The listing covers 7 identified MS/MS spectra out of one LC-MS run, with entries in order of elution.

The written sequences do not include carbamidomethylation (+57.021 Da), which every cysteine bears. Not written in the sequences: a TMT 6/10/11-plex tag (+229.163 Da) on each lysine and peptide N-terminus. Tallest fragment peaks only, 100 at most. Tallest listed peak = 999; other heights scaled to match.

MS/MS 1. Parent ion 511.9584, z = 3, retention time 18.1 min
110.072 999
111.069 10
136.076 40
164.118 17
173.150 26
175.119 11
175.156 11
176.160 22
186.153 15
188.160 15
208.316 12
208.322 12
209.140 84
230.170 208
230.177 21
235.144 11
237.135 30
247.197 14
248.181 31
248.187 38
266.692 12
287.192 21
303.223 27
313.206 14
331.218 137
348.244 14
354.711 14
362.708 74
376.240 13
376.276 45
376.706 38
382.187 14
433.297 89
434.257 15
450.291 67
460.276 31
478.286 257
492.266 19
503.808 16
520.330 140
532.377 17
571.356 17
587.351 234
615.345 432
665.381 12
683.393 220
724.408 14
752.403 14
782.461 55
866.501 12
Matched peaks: 376.28 (y1) | 433.30 (y2) | 520.33 (y3) | 683.39 (y4) | 782.46 (y5) | 331.22 (b1) | 478.29 (b2) | 615.35 (b3) | 752.40 (b4) | 376.71 (b4^2) | 665.38 (y4-H2O) | 460.28 (b2-H2O) | 303.22 (a1) | 450.29 (a2) | 587.35 (a3) | 724.41 (a4) | 209.14 (internal-HV-CO) | 237.14 (internal-HV) | 110.07 (immonium H) | 136.08 (immonium Y) | 230.17 (tag ion)
Potential peptides:
#1 TFHHVYSGK (firm, 99%)
Elemental formula: C66[13C]8H110N16[15N]2O17; Mass error: +1.8 ppm; Taxon: Homo sapiens; Neutral mass: 1532.853 Da; Stretches of unproven order: none

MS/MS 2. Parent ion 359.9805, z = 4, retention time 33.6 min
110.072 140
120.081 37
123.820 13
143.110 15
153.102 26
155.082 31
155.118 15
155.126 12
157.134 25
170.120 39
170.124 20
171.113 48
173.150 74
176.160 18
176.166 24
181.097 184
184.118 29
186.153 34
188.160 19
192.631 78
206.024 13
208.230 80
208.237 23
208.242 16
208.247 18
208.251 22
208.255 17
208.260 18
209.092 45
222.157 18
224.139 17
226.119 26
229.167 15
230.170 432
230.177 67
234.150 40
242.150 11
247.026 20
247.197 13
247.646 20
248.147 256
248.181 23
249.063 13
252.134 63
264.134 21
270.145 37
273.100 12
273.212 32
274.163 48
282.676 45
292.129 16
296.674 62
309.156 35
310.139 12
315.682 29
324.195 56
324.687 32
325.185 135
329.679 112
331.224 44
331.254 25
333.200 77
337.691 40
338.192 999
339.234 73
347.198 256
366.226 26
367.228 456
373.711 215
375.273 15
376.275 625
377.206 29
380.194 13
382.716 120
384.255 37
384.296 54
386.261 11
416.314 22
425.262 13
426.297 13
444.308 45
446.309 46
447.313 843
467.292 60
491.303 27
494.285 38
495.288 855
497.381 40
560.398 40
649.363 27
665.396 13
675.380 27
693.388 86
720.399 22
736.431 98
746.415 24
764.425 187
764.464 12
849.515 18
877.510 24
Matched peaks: 376.28 (y1) | 447.31 (y2) | 560.40 (y3) | 367.23 (b1) | 184.12 (b1^2) | 495.29 (b2) | 248.15 (b2^2) | 296.67 (b3^2) | 693.39 (b4) | 347.20 (b4^2) | 764.43 (b5) | 382.72 (b5^2) | 877.51 (b6) | 675.38 (b4-H2O) | 338.19 (b4-H2O^2) | 746.42 (b5-H2O) | 373.71 (b5-H2O^2) | 339.23 (a1) | 467.29 (a2) | 665.40 (a4) | 736.43 (a5) | 849.52 (a6) | 226.12 (internal-QP) | 252.13 (internal-PTA-H2O) | 270.15 (internal-PTA) | 110.07 (immonium H) | 230.17 (tag ion)
Potential peptides:
#1 HQPTAIIAK (firm, 99%)
Elemental formula: C60[13C]8H115N15[15N]2O16; Mass error: +0.8 ppm; Taxon: Homo sapiens; Neutral mass: 1435.893 Da; Stretches of unproven order: none

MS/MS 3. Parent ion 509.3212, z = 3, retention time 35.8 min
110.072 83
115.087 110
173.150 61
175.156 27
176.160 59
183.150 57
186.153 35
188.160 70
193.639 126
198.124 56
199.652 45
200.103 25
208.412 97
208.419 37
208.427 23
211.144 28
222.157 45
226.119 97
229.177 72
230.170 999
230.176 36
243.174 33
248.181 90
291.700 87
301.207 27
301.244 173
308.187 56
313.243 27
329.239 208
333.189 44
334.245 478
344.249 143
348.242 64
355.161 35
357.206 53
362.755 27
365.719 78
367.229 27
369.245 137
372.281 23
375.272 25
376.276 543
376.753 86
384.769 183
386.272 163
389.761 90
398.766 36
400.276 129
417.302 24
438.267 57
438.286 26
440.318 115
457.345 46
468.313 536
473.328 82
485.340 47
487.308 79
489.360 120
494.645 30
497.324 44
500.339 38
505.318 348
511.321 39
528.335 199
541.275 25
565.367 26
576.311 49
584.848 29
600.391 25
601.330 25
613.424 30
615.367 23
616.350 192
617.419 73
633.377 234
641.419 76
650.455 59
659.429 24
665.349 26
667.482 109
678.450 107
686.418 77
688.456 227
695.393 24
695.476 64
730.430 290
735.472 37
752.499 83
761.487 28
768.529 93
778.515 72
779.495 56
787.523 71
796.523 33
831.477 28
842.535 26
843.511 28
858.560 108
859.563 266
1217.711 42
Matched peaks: 376.28 (y1) | 505.32 (y2) | 633.38 (y3) | 730.43 (y4) | 365.72 (y4^2) | 831.48 (y5) | 386.27 (b1) | 193.64 (b1^2) | 485.34 (b2) | 243.17 (b2^2) | 291.70 (b3^2) | 695.48 (b4) | 348.24 (b4^2) | 796.52 (b5) | 398.77 (b5^2) | 511.32 (b7^2) | 487.31 (y2-H2O) | 615.37 (y3-H2O) | 616.35 (y3-NH3) | 308.19 (y3-H2O^2) | 357.21 (y4-NH3^2) | 468.31 (b2-NH3) | 565.37 (b3-NH3) | 678.45 (b4-NH3) | 778.52 (b5-H2O) | 779.50 (b5-NH3) | 389.76 (b5-H2O^2) | 438.29 (b6-H2O^2) | 457.35 (a2) | 667.48 (a4) | 768.53 (a5) | 355.16 (internal-PQE) | 230.17 (tag ion)
Potential peptides:
#1 RVPLTPQEK (firm, 99%)
Elemental formula: C63[13C]8H122N16[15N]2O18; Mass error: +1.6 ppm; Taxon: Homo sapiens; Neutral mass: 1524.942 Da; Stretches of unproven order: none

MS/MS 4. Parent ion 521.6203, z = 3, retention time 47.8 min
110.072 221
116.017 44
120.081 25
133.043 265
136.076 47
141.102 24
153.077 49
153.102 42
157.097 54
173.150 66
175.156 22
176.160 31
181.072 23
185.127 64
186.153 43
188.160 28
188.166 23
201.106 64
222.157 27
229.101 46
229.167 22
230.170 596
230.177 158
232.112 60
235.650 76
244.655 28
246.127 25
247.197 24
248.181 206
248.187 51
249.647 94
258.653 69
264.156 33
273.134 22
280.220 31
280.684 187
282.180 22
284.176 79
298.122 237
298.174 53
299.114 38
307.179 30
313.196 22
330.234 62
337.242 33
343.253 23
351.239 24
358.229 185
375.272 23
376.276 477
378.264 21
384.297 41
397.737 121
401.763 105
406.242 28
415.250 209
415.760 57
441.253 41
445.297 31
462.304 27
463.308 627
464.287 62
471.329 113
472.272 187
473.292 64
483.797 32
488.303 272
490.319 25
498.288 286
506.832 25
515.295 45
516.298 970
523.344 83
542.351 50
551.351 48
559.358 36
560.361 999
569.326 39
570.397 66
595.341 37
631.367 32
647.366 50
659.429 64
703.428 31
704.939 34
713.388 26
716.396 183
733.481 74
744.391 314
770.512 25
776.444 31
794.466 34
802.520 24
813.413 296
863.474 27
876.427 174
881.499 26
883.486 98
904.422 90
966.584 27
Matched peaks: 376.28 (y1) | 463.31 (y2) | 560.36 (y3) | 280.68 (y3^2) | 659.43 (y4) | 358.23 (b1) | 415.25 (b2) | 516.30 (b3) | 744.39 (b5) | 904.42 (b6) | 445.30 (y2-H2O) | 542.35 (y3-H2O) | 498.29 (b3-H2O) | 595.34 (b4-H2O) | 330.23 (a1) | 488.30 (a3) | 716.40 (a5) | 876.43 (a6) | 201.11 (internal-PM-CO) | 229.10 (internal-PM) | 133.04 (immonium C(cam)) | 230.17 (tag ion)
Potential peptides:
#1 QGTPMCVPSK (firm, 99%)
Elemental formula: C61[13C]8H117N15[15N]2O19S2; Mass error: +1.8 ppm; Taxon: Homo sapiens; Neutral mass: 1561.839 Da; Stretches of unproven order: P4-M5

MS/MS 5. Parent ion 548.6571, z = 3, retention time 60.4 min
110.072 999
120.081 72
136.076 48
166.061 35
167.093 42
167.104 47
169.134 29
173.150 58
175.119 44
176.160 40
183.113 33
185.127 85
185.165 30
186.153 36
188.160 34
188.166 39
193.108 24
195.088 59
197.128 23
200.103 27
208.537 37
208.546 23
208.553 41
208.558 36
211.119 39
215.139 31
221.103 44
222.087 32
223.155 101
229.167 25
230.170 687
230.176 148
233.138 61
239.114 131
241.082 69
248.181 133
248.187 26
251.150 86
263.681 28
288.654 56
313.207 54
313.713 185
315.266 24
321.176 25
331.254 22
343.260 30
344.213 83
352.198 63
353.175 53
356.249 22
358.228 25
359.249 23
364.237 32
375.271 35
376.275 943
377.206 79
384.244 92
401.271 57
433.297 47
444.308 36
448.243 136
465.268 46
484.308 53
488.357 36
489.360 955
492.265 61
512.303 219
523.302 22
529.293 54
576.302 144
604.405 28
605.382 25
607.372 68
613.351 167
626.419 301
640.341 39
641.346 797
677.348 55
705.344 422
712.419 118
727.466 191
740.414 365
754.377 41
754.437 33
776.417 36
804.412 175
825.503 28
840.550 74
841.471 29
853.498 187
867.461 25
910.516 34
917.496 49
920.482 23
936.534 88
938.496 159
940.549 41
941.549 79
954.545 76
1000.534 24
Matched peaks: 376.28 (y1) | 489.36 (y2) | 626.42 (y3) | 313.71 (y3^2) | 727.47 (y4) | 364.24 (y4^2) | 840.55 (y5) | 377.21 (b1) | 448.24 (b2) | 576.30 (b3) | 705.34 (b4) | 804.41 (b5) | 917.50 (b6) | 359.25 (y1-NH3) | 384.24 (b2-CH4SO) | 512.30 (b3-CH4SO) | 641.35 (b4-CH4SO) | 740.41 (b5-CH4SO) | 853.50 (b6-CH4SO) | 954.55 (b7-CH4SO) | 1000.53 (b7-H2O) | 677.35 (a4) | 776.42 (a5) | 197.13 (internal-LT-H2O) | 200.10 (internal-AQ) | 211.12 (internal-TH-CO) | 215.14 (internal-LT) | 221.10 (internal-TH-H2O) | 223.16 (internal-HL-CO) | 239.11 (internal-TH) | 251.15 (internal-HL) | 352.20 (internal-LTH) | 110.07 (immonium H) | 230.17 (tag ion)
Potential peptides:
#1 M[Oxidation]AQEVLTHLK (firm, 99%)
Elemental formula: C67[13C]8H128N16[15N]2O20S; Mass error: +0.8 ppm; Taxon: Homo sapiens; Neutral mass: 1642.949 Da; Stretches of unproven order: none

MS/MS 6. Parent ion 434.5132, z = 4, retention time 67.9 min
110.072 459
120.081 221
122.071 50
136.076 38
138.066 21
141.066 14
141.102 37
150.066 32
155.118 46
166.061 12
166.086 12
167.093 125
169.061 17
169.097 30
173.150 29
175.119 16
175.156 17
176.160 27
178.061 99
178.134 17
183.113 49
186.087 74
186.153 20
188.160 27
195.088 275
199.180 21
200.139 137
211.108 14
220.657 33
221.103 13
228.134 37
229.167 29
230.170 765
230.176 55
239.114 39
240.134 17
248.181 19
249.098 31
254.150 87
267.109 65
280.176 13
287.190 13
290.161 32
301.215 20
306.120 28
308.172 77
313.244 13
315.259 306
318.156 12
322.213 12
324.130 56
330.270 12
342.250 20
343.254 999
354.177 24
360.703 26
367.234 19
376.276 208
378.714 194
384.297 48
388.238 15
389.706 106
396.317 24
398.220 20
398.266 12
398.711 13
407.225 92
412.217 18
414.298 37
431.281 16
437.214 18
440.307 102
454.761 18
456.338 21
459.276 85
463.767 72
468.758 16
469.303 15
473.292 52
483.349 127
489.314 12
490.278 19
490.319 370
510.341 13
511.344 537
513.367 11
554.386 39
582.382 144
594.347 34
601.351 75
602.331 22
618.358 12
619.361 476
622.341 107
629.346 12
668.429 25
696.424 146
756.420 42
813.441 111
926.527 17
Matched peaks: 376.28 (y1) | 490.32 (y2) | 619.36 (y3) | 756.42 (y4) | 378.71 (y4^2) | 813.44 (y5) | 407.23 (y5^2) | 926.53 (y6) | 463.77 (y6^2) | 343.25 (b1) | 440.31 (b2) | 511.34 (b3) | 582.38 (b4) | 696.42 (b5) | 473.29 (y2-NH3) | 601.35 (y3-H2O) | 602.33 (y3-NH3) | 398.22 (y5-H2O^2) | 398.71 (y5-NH3^2) | 454.76 (y6-H2O^2) | 315.26 (a1) | 483.35 (a3) | 554.39 (a4) | 668.43 (a5) | 141.10 (internal-PA-CO) | 167.09 (internal-GH-CO) | 169.10 (internal-PA) | 186.09 (internal-AN) | 195.09 (internal-GH) | 200.14 (internal-NI-CO) | 228.13 (internal-NI) | 239.11 (internal-HE-CO) | 240.13 (internal-PAA) | 249.10 (internal-HE-H2O) | 267.11 (internal-HE) | 306.12 (internal-GHE-H2O) | 308.17 (internal-LGH) | 324.13 (internal-GHE) | 354.18 (internal-PAAN) | 437.21 (internal-LGHE) | 110.07 (immonium H) | 230.17 (tag ion)
Potential peptides:
#1 IPAANILGHENK (firm, 99%)
Elemental formula: C72[13C]8H133N19[15N]2O21; Mass error: +2.5 ppm; Taxon: Homo sapiens; Neutral mass: 1734.024 Da; Stretches of unproven order: none

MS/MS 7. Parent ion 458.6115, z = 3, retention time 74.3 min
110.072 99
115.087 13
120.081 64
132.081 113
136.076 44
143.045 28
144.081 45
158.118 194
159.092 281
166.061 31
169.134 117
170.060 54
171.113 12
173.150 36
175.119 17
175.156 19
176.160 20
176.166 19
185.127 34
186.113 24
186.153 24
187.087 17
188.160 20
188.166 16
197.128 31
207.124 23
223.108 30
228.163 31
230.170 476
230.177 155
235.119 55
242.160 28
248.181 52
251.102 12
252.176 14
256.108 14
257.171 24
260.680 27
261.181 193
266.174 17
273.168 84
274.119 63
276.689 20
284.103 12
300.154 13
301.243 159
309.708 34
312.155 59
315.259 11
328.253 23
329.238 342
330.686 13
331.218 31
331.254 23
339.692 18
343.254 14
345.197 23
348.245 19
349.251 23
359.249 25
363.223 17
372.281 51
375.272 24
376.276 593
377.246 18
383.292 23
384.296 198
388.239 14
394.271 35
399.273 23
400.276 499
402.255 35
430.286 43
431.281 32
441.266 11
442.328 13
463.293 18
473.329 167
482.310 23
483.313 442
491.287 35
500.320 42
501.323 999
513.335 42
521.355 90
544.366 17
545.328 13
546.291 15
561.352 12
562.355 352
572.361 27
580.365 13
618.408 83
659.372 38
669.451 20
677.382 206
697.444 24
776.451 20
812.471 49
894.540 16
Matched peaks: 376.28 (y1) | 562.36 (y2) | 677.38 (y3) | 776.45 (y4) | 329.24 (b1) | 400.28 (b2) | 501.32 (b3) | 697.44 (b5) | 812.47 (b6) | 359.25 (y1-NH3) | 545.33 (y2-NH3) | 273.17 (y2-NH3^2) | 659.37 (y3-H2O) | 483.31 (b3-H2O) | 580.37 (b4-H2O) | 301.24 (a1) | 372.28 (a2) | 473.33 (a3) | 669.45 (a5) | 169.13 (internal-PV-CO) | 197.13 (internal-PV) | 312.16 (internal-PVD) | 159.09 (immonium W) | 230.17 (tag ion)
Potential peptides:
#1 VATPVDWK (firm, 99%)
Elemental formula: C59[13C]8H106N12[15N]2O16; Mass error: +0.5 ppm; Taxon: Homo sapiens; Neutral mass: 1372.813 Da; Stretches of unproven order: none

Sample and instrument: The sample material stems from Homo sapiens. The sample: run type: fraction series; material: cells; fraction: 6. Digestion was done with trypsin. Acquisition: HCD on Q Exactive HF.